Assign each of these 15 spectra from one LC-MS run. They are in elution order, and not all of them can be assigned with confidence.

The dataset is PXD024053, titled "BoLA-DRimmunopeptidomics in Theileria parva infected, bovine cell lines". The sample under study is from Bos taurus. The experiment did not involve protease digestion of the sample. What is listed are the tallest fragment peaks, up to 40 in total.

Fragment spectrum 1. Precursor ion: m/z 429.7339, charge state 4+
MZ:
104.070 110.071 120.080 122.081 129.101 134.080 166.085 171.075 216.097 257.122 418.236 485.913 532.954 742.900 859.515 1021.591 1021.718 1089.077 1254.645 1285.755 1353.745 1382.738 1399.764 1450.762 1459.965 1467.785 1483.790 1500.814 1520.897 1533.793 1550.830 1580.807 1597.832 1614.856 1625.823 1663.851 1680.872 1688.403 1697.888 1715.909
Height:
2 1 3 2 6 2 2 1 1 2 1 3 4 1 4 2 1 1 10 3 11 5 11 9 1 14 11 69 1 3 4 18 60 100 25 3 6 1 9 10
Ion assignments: 166.085 [y1 +F]; 1399.764 [y11]; 1500.814 [y12 +T]; 1614.856 [y13 +N]; 216.097 [b2 +TN]; 1550.830 [b13]; 1254.645 [y10-NH3]; 1382.738 [y11-NH3]; 1483.790 [y12-NH3]; 1597.832 [y13-NH3]; 1533.793 [b13-NH3]; 1715.909 [prec]; 120.080 [immonium F]
Peptide matches:
1. TNTKGKRRGTRYMF [probable]
Error: +0.9 ppm; Explained intensity: 68%

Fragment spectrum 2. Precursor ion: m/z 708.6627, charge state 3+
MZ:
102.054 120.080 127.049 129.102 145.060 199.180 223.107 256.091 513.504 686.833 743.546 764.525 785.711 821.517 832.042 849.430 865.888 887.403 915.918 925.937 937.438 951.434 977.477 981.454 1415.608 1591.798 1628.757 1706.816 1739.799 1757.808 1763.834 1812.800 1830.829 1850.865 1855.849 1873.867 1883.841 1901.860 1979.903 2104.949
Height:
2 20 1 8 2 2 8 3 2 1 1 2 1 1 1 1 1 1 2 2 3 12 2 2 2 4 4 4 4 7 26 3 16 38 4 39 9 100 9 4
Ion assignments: 223.107 [y2 +FG]; 977.477 [y11]; 1591.798 [y17]; 1706.816 [y18 +D]; 1763.834 [y19 +G]; 1850.865 [y20 +S]; 925.937 [y20++]; 1979.903 [y21 +E]; 145.060 [b2 +GS]; 887.403 [b19++]; 1830.829 [b20 +G]; 915.918 [b20++]; 1901.860 [b21 +A]; 951.434 [b21++]; 981.454 [y21-H2O++]; 127.049 [b2-H2O]; 256.091 [b3-H2O]; 1812.800 [b20-H2O]; 1883.841 [b21-H2O]; 1873.867 [a21]; 102.054 [immonium E]; 120.080 [immonium F]
Peptide matches:
1. GSESGDNVRSSAGAVRDAGGAFG [probable]
Error: +1.6 ppm; Explained intensity: 86%; From protein: ATPase inhibitor, mitochondrial (ATP5IF1, P01096)

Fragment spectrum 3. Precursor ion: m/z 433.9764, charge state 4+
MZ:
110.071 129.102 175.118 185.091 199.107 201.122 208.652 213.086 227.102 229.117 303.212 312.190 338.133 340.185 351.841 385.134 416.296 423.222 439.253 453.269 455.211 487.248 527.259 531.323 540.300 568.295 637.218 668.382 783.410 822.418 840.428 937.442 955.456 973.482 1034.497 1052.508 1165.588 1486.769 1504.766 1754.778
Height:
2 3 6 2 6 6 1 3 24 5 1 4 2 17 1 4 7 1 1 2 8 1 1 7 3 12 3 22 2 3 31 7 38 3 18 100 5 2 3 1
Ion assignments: 175.118 [y1 +R]; 303.212 [y2 +K]; 416.296 [y3 +L]; 208.652 [y3++]; 531.323 [y4 +D]; 668.382 [y5 +H]; 783.410 [y6 +D]; 840.428 [y7 +G]; 955.456 [y8 +D]; 1052.508 [y9 +P]; 1165.588 [y10 +L]; 1504.766 [y13 +PEI]; 229.117 [b2 +VE]; 455.211 [b4 +PE]; 568.295 [b5 +I]; 822.418 [y7-H2O]; 937.442 [y8-H2O]; 1034.497 [y9-H2O]; 1486.769 [y13-H2O]; 201.122 [a2]; 540.300 [a5]; 185.091 [internal PD-CO]; 199.107 [internal EP-CO]; 213.086 [internal PD]; 227.102 [internal EP]; 340.185 [internal PEI]; 385.134 [internal PDGD]; 439.253 [internal ILPD]; 453.269 [internal PEIL]; 637.218 [internal PDGDHD]; 110.071 [immonium H]
Peptide matches:
1. VEPEILPDGDHDLKR [confident]
Error: -1.5 ppm; Explained intensity: 95%

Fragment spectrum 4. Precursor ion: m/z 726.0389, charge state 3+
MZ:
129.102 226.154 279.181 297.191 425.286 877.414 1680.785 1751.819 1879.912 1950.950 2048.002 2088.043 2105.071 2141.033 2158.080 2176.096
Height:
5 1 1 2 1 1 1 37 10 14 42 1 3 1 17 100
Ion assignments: 1751.819 [y15]; 1879.912 [y16 +K]; 1950.950 [y17 +A]; 2048.002 [y18 +P]; 226.154 [b2 +KP]; 297.191 [b3 +A]; 425.286 [b4 +K]; 279.181 [b3-H2O]; 2176.096 [prec]
Peptide matches:
1. KPAKPMSQMRMATPMLMRA [possible]

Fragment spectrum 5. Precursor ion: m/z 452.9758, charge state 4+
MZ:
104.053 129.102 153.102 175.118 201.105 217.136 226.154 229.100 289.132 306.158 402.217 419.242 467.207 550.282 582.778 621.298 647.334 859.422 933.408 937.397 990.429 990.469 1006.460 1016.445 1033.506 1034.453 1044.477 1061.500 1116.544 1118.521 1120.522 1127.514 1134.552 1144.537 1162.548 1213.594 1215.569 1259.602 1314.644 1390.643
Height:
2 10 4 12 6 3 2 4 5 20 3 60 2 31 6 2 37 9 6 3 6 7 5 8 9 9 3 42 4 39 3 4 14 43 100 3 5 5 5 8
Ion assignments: 175.118 [y1 +R]; 306.158 [y2 +M]; 419.242 [y3 +L]; 550.282 [y4 +M]; 647.334 [y5 +P]; 226.154 [b2 +KP]; 859.422 [b7]; 990.469 [b8 +M]; 1061.500 [b9 +A]; 1162.548 [b10 +T]; 1259.602 [b11 +P]; 1390.643 [b12 +M]; 289.132 [y2-NH3]; 402.217 [y3-NH3]; 1044.477 [b9-NH3]; 1144.537 [b10-H2O]; 621.298 [b11-H2O++]; 1033.506 [a9]; 1134.552 [a10]; 201.105 [internal PM-CO]; 229.100 [internal PM]; 104.053 [immonium M]
Peptide matches:
1. KPMSQMRMATPMLMR [confident]
Error: -0.6 ppm; Explained intensity: 77%

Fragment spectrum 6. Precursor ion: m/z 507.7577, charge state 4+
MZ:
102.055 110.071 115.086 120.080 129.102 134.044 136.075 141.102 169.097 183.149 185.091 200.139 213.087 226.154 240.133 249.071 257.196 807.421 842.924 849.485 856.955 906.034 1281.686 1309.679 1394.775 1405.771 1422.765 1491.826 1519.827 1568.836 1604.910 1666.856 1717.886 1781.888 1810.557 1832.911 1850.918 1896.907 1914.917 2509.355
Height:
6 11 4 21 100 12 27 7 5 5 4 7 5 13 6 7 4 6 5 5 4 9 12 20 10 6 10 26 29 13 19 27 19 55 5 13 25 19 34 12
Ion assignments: 134.044 [y1 +D]; 249.071 [y2 +D]; 1914.917 [y16]; 1422.765 [b12]; 1519.827 [b13 +P]; 842.924 [y14-H2O++]; 1850.918 [y16-CH4SO]; 1896.907 [y16-H2O]; 183.149 [a2]; 1394.775 [a12]; 1491.826 [a13]; 110.071 [immonium H]; 120.080 [immonium F]
Peptide matches:
1. LPDKTLQFVKDHPLM(ox)DD [probable]
Error: -0.8 ppm; Explained intensity: 34%; From protein: Semaphorin-4D (SEMA4D, A0A3Q1LQU8)

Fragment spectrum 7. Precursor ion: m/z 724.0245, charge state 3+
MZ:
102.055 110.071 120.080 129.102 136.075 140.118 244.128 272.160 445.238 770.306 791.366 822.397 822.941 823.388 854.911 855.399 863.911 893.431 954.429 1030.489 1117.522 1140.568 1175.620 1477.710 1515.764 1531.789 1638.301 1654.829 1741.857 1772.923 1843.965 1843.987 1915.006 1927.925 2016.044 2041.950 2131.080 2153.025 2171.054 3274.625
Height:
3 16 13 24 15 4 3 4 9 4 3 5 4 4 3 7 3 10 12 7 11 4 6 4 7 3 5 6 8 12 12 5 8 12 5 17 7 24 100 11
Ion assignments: 445.238 [y4]; 822.397 [y7 +EFT]; 893.431 [y8 +A]; 1030.489 [y9 +H]; 1117.522 [y10 +S]; 2041.950 [y17]; 244.128 [b2 +KD]; 1140.568 [b9]; 1477.710 [b12 +HAE]; 129.102 [y1-H2O]; 102.055 [immonium E]; 110.071 [immonium H]; 120.080 [immonium F]; 136.075 [immonium Y]
Peptide matches:
1. KDWSFYLLSHAEFTPNSK [probable]
Error: -0.7 ppm; Explained intensity: 33%

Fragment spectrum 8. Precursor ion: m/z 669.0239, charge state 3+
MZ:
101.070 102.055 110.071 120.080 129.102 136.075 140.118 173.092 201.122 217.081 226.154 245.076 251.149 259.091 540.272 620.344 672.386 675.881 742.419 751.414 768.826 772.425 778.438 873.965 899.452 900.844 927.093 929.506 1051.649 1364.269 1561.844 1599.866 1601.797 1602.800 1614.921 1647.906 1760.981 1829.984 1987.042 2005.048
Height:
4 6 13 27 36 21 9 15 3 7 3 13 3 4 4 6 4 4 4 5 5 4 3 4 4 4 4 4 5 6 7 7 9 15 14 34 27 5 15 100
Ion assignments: 1647.906 [y14]; 1760.981 [y15 +L]; 245.076 [b2 +DE]; 751.414 [b13++]; 1614.921 [b14 +L]; 929.506 [b16++ +NE]; 259.091 [y2-H2O]; 772.425 [y13-NH3++]; 742.419 [b13-H2O++]; 217.081 [a2]; 2005.048 [prec]; 102.055 [immonium E]; 120.080 [immonium F]
Peptide matches:
1. DELSFKRGDILKVLNEE [probable]
Error: -1.4 ppm; Explained intensity: 53%; From protein: Growth factor receptor-bound protein 2 (GRB2, Q3T0F9)

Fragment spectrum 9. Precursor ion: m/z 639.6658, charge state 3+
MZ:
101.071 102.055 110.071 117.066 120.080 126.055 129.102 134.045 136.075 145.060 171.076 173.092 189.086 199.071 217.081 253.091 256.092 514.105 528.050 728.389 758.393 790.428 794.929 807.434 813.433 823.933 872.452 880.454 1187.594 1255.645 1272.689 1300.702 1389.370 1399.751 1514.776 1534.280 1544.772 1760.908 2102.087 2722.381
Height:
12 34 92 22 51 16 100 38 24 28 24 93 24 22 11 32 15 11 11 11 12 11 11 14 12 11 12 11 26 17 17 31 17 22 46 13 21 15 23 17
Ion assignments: 173.092 [y2 +PG]; 872.452 [y9]; 1187.594 [b12]; 1399.751 [b14 +IV]; 1514.776 [b15 +D]; 145.060 [a2]; 120.080 [immonium F]
Peptide matches:
1. DGPKFLKSGDAAIVDMVPG [probable]
Error: +2.2 ppm; Explained intensity: 27%

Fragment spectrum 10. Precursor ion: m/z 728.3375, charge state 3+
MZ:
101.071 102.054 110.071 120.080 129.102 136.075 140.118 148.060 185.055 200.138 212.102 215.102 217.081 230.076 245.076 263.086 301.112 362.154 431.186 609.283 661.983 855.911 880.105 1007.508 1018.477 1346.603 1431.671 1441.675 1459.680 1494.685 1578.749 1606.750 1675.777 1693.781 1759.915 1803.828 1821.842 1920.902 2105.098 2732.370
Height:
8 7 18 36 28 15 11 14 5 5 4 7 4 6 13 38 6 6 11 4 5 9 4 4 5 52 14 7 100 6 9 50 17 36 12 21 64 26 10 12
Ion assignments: 148.060 [y1 +E]; 263.086 [y2 +D]; 362.154 [y3 +V]; 609.283 [b10++]; 1346.603 [b11 +E]; 1459.680 [b12 +L]; 1606.750 [b13 +F]; 1693.781 [b14 +S]; 1821.842 [b15 +Q]; 1920.902 [b16 +V]; 1018.477 [b17++ +D]; 245.076 [y2-H2O]; 1441.675 [b12-H2O]; 1675.777 [b14-H2O]; 1803.828 [b15-H2O]; 1578.749 [a13]; 215.102 [internal VD]; 101.071 [immonium Q]; 102.054 [immonium E]; 110.071 [immonium H]; 120.080 [immonium F]; 136.075 [immonium Y]
Peptide matches:
1. KHDKYLADMDELFSQVDE [probable]
Error: +0.8 ppm; Explained intensity: 78%

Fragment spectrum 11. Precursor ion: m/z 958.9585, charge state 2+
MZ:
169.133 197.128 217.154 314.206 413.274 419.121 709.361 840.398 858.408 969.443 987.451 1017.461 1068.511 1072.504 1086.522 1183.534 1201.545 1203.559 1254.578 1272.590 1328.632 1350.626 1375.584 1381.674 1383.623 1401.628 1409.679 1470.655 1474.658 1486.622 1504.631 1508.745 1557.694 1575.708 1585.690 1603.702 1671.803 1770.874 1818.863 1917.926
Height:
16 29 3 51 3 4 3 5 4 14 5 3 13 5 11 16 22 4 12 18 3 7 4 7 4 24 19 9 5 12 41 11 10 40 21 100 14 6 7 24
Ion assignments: 217.154 [y2 +VV]; 314.206 [y3 +P]; 413.274 [y4 +V]; 858.408 [b8]; 987.451 [b9 +E]; 1086.522 [b10 +V]; 1201.545 [b11 +D]; 1272.590 [b12 +A]; 1401.628 [b13 +E]; 1504.631 [b14 +C]; 1603.702 [b15 +V]; 709.361 [b7-H2O]; 840.398 [b8-H2O]; 969.443 [b9-H2O]; 1068.511 [b10-H2O]; 1183.534 [b11-H2O]; 1254.578 [b12-H2O]; 1383.623 [b13-H2O]; 1486.622 [b14-H2O]; 1585.690 [b15-H2O]; 1575.708 [a15]; 419.121 [internal DAEC]
Peptide matches:
1. EPGSRVTMEVDAECVPVV [confident]
Error: +0.3 ppm; Explained intensity: 70%; From protein: Galectin-3-binding protein (LGALS3BP, A7E3W2)
Another precursor seems to contribute: VPSQGVFSVAENGHVYVE [z=2] - 197.128 [b2]; 1017.461 [y9]; 1203.559 [y11]; 1350.626 [y12]; 1409.679 [b14]; 1508.745 [b15]; 1671.803 [b16]; 1770.874 [b17]; 1818.863 [y17]

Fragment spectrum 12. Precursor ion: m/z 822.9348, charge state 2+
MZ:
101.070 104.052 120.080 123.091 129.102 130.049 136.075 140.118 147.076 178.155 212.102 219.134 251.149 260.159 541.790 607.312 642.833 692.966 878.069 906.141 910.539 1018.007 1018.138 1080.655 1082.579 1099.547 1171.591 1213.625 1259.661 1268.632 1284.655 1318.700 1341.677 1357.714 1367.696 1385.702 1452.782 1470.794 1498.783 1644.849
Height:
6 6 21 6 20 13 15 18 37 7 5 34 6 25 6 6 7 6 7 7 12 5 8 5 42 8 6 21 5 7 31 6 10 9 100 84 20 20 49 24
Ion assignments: 147.076 [y1 +Q]; 260.159 [y2 +I]; 910.539 [b8]; 1082.579 [b10 +GD]; 541.790 [b10++]; 1213.625 [b11 +M]; 607.312 [b11++]; 1284.655 [b12 +A]; 642.833 [b12++]; 1385.702 [b13 +T]; 1498.783 [b14 +I]; 130.049 [y1-NH3]; 1367.696 [b13-H2O]; 129.102 [a2]; 1357.714 [a13]; 1470.794 [a14]; 1644.849 [prec]; 101.070 [immonium Q]; 104.052 [immonium M]
Peptide matches:
1. VGEIIRLEGDMATIQ [probable]
Error: -0.1 ppm; Explained intensity: 71%; From protein: V-type proton ATPase catalytic subunit A (ATP6V1A, P31404)

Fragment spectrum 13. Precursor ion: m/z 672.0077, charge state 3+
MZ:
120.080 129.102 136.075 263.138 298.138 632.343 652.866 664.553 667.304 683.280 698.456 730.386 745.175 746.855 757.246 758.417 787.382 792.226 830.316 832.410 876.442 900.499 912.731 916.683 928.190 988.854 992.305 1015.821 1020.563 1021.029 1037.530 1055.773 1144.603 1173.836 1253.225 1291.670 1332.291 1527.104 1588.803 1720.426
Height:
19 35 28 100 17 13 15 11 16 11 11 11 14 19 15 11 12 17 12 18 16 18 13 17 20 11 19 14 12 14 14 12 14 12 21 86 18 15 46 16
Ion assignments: 263.138 [y2 +PF]; 1144.603 [b10]; 1291.670 [b11 +F]; 730.386 [b13++ +PA]; 1588.803 [b14 +E]; 876.442 [b15++ +Y]; 298.138 [internal PAE]; 120.080 [immonium F]; 136.075 [immonium Y]
Peptide matches:
1. DKGAFRIEINFPAEYPF [probable]
Error: +0.8 ppm; Explained intensity: 42%; From protein: Ubiquitin-conjugating enzyme E2 L3 (UBE2L3, Q3MHP1)

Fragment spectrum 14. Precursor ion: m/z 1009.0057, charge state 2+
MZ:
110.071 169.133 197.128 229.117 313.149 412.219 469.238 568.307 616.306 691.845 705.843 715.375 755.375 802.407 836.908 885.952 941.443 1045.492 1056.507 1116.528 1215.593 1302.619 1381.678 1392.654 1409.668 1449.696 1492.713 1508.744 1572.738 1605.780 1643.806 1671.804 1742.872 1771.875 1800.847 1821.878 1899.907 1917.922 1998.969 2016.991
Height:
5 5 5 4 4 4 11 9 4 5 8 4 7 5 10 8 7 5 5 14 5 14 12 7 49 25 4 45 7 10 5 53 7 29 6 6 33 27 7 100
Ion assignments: 1045.492 [y9]; 1116.528 [y10 +A]; 1302.619 [y12 +SV]; 1449.696 [y13 +F]; 1605.780 [y15 +GV]; 1917.922 [y18 +PSQ]; 197.128 [b2 +VP]; 412.219 [b4 +SQ]; 469.238 [b5 +G]; 568.307 [b6 +V]; 715.375 [b7 +F]; 802.407 [b8 +S]; 1215.593 [b12]; 1409.668 [b14 +GH]; 1508.744 [b15 +V]; 1671.804 [b16 +Y]; 1899.907 [b18 +VE]; 229.117 [y2-H2O]; 1392.654 [b14-NH3]; 169.133 [a2]; 1381.678 [a14]; 1643.806 [a16]; 2016.991 [prec]; 313.149 [internal PSQ]; 616.306 [internal PSQGVF]; 110.071 [immonium H]
Peptide matches:
1. VPSQGVFSVAENGHVYVEV [confident]
Error: +0.8 ppm; Explained intensity: 80%; From protein: Transforming growth factor beta receptor type 3 (TGFBR3, A0A3Q1M0W4)

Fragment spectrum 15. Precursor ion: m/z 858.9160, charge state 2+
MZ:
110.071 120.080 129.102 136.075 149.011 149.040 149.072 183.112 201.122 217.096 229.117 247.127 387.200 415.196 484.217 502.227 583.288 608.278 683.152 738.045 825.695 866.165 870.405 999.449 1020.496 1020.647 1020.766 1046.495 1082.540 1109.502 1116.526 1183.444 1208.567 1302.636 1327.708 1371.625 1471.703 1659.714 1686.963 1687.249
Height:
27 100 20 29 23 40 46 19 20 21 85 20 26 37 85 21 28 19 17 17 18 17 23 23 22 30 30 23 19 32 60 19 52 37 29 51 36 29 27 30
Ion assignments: 247.127 [y2 +EV]; 1116.526 [y10]; 1302.636 [y12 +SV]; 415.196 [b4]; 502.227 [b5 +S]; 1109.502 [b11]; 1208.567 [b12 +V]; 1371.625 [b13 +Y]; 229.117 [y2-H2O]; 484.217 [b5-H2O]; 583.288 [b6-H2O]; 387.200 [a4]; 110.071 [immonium H]; 120.080 [immonium F]; 136.075 [immonium Y]
Peptide matches:
1. (pyro)-QGVFSVAENGHVYVEV [probable]
Error: +1.1 ppm; Explained intensity: 53%; From protein: Transforming growth factor beta receptor type 3 (TGFBR3, A0A3Q1M0W4)